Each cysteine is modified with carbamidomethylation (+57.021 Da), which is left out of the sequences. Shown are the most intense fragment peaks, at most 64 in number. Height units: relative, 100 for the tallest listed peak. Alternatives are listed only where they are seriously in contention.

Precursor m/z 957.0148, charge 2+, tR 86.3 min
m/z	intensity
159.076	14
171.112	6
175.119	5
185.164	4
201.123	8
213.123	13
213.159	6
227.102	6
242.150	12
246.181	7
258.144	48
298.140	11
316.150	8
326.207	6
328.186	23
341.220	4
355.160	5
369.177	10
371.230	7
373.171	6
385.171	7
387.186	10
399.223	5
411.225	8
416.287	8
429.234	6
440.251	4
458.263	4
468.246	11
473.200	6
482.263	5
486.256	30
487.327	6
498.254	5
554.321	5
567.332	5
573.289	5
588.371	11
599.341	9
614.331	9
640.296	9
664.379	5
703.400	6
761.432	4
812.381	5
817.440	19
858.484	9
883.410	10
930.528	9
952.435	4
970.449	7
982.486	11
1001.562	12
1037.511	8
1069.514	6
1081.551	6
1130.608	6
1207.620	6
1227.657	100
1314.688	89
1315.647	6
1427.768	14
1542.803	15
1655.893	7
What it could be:
1. SAVLDISPEAINDTAAVVK (prob. 99%)
Mods: none; Formula: C83H141N21O30; Monoisotopic mass: 1912.0153 Da; Precursor mass error: -0.1 ppm; Bond coverage: 15 of 18; Protein match: C2 domain-containing protein (TGME49_203240, S8GE76); Protein positions: 163-181; Organism: Toxoplasma gondii; Residues the ladder does not order: S1-A2, A16-V17, V18-K19
Peak assignments: 159.076 (b2), 171.112 (int(AV)), 185.164 (int(VL-CO)), 201.123 (int(IS)), 213.159 (int(VL)), 227.102 (int(PE)), 242.150 (int(AAV)), 246.181 (y2), 258.144 (b3), 298.140 (int(PEA)), 316.150 (int(DIS)), 328.186 (int(VLD)), 341.220 (int(AAVV)), 371.230 (b4), 385.171 (int(SPEA)), 399.223 (int(AVLD)), 411.225 (int(PEAI)), 416.287 (y4), 429.234 (int(LDIS)), 458.263 (a5), 468.246 (b5-H2O), 486.256 (b5), 487.327 (y5), 588.371 (y6), 599.341 (b6), 614.331 (y12(2+)), 640.296 (int(PEAIND)), 703.400 (y7), 817.440 (y8), 930.528 (y9), 1001.562 (y10), 1130.608 (y11), 1227.657 (y12), 1314.688 (y13), 1427.768 (y14), 1542.803 (y15), 1655.893 (y16)

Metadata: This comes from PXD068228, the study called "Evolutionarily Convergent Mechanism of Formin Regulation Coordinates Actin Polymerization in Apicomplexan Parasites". Sample source (organism): Toxoplasma gondii ME49. The sample: strain: ME49; extract: in-gel tryptic digest. Proteins were proteolysed with trypsin. Instrument of acquisition: Orbitrap Eclipse.